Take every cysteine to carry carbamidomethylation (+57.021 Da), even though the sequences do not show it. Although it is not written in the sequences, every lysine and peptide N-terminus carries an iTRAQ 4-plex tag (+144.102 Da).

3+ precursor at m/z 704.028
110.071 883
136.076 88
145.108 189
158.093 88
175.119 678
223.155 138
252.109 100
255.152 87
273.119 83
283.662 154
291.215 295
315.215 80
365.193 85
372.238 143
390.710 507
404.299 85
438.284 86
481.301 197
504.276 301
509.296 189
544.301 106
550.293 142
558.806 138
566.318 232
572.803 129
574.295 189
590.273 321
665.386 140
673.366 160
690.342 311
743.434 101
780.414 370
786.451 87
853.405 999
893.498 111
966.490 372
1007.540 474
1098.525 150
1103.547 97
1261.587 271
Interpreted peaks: 175.12 is y1, 504.28 is y4, 690.34 is y6, 853.41 is y7, 966.49 is y8, 1103.55 is y9, 315.22 is b2, 372.24 is b3, 509.30 is b4, 255.15 is b4++, 566.32 is b5, 283.66 is b5++, 665.39 is b6, 780.41 is b7, 390.71 is b7++, 893.50 is b8, 1007.54 is b9, 572.80 is b10++, 158.09 is y1-NH3, 273.12 is y2-NH3, 481.30 is a4, 252.11 is internal NH, 365.19 is internal LNH, 110.07 is H immonium, 136.08 is Y immonium, 145.11 is cleaved tag
Proposed peptides: {"GLGHGVDLNHIYGETLDR": "99%"}
Modifications: only the fixed ones
Chemical formula: C89[13C]3H144N27[15N]O29
Calculated monoisotopic mass: 2109.0725 Da
Bond coverage: 13 of 17
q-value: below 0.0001
Taxon: Mus musculus
Residues the ladder does not order: G1-L2, G13-E14, T15-D17

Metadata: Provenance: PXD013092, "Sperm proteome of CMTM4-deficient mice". Taxonomy: Mus musculus. Peptides were produced with trypsin as the protease. Instrument | Q Exactive.